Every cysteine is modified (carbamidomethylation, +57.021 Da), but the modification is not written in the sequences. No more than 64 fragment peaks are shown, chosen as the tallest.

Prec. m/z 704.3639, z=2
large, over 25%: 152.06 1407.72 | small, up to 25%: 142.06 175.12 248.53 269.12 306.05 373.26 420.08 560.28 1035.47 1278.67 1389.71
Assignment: ERIEYGTADVVR
Confidence in the match: strong
Close rivals: none in contention
Precursor error: -1.5 ppm
Explained intensity: 69%
Observed mass: 1406.713 Da
Annotation: 175.12 y1, 373.26 y3, 1278.67 y11, 1035.47 b9, 269.12 b2-NH3, 1407.72 p

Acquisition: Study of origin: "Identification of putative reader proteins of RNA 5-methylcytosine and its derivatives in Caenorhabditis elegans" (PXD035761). Sample source (organism): Caenorhabditis elegans. The sample: material: whole worm lysate, RNA bait pulldown; time: gravid adult; medium: NGM plates with E. coli HB101. Digestion: trypsin. The instrument in this experiment was Q Exactive. Note that fragments of known charge are reported as if singly charged.